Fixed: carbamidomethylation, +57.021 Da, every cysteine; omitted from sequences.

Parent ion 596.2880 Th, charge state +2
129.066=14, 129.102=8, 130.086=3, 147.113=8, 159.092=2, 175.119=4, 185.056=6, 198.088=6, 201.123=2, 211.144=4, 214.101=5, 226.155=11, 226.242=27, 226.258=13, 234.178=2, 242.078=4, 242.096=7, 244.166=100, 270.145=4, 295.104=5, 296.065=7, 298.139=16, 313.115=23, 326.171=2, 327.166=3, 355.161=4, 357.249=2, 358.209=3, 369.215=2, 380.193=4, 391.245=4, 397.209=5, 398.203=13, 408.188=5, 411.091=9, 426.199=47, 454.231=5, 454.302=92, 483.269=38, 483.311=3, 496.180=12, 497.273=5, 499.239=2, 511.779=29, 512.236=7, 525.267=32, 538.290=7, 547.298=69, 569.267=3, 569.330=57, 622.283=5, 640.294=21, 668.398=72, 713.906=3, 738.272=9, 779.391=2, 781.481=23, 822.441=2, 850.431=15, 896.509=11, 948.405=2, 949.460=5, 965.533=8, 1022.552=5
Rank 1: AGS(+79.97)DLVDPLPK, 99%
Modified residues: phosphorylation on S3
Precursor error: +2.5 ppm
Order taken from the database: A1-G2
Ion assignments:
147.113 y1
244.166 y2
357.249 y3
454.302 y4
569.330 y5
668.398 y6
781.481 y7
391.245 y7^2
896.509 y8
129.066 b2
296.065 b3
411.091 b4
738.272 b7
948.405 b9
129.102 y1-18
130.086 y1-17
226.155 y2-18
965.533 y9-98
483.269 y9-98^2
1022.552 y10-98
511.779 y10-98^2
198.088 b3-98
313.115 b4-98
426.199 b5-98
525.267 b6-98
640.294 b7-98
850.431 b9-98
547.298 p-98^2
211.144 internal PL
326.171 internal DPL

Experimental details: The sample comes from Arabidopsis thaliana. Sample details: strain: Col-0; genotype: wild type; material: root; treatment: abscisic acid (ABA); dose: 50 µM; time: 0 min; extract: phosphopeptide enrichment (HAMMOC). Protease for the digest: trypsin. Instrument = Q Exactive; fragmentation = HCD.